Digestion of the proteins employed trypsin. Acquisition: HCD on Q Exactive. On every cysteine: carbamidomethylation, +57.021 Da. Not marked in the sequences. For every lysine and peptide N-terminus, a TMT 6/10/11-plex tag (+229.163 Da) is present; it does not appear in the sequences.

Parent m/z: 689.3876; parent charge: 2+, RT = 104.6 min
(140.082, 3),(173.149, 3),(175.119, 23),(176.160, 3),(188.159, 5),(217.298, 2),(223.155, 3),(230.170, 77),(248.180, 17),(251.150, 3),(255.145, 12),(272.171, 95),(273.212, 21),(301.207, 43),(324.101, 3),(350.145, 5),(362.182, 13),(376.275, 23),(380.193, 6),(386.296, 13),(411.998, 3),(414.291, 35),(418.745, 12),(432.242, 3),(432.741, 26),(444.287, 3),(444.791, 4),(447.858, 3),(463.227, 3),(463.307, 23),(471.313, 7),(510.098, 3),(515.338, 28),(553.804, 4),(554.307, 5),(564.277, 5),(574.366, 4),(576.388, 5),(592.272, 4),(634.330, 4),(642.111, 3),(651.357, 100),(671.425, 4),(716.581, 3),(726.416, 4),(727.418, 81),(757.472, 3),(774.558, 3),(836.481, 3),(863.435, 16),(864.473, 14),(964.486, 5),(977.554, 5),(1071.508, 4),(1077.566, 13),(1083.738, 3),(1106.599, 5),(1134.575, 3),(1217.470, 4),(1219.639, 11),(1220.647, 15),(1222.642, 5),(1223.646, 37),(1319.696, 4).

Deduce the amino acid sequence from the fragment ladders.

For precursor m/z 689.3876 and charge 2+: neutral mass 1376.761 Da.

y series, reading in from the C-terminus, initial value water plus a proton (19.018):
y1 175.119: +156.101 = R
y2 272.171: +97.052 = P
y? 651.357: +379.186 = unidentified residues
y? 863.435: +212.078 = a gap that fits D + P (order open)
y? 964.486: +101.051 = T
y? 1077.566: +113.080 = L/I
From the last y ion up to MH+: 300.20 = A with the terminal +229.16

b-ion series, N-terminus onward, starting at 1.007 (a proton):
b1 301.207: +300.200 = A with the terminal +229.16
b2 414.291: +113.084 = L/I
b3 515.338: +101.047 = T
b5 727.418: +212.080 = a gap that fits D + P (order open)
b6 864.473: +137.055 = H
b7 977.554: +113.081 = L/I
b8 1106.599: +129.045 = E
From the final b ion to the full peptide (MH+, water subtracted): 253.16 = a gap that fits P + R (order open)

Putting the steps together: ALT[gap 212.080]HLEPR. This is not a full sequence. Mass does not tell L from I, so L stands for either.

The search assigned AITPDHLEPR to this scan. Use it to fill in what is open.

Gap 212.080 -> PD (212.080)
Peptide mass: 1376.762 Da (calculated).

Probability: 0.99
Peak labels: y1 = 175.119, y2 = 272.171, y5 = 651.357, y7 = 863.435, y8 = 964.486, y9 = 1077.566, b1 = 301.207, b2 = 414.291, b3 = 515.338, b5 = 727.418, b6 = 864.473, b6²⁺ = 432.741, b7 = 977.554, b8 = 1106.599, b8²⁺ = 553.804, y2-NH3 = 255.145, y5-NH3 = 634.330, a1 = 273.212, a2 = 386.296, a6 = 836.481, internal HL-CO = 223.155, internal HL = 251.150, internal PDH = 350.145, internal HLE-H2O = 362.182, internal HLE = 380.193, internal PDHL = 463.227, internal PDHLE = 592.272, whole tag = 230.170, b8²⁺ M+1 = 554.307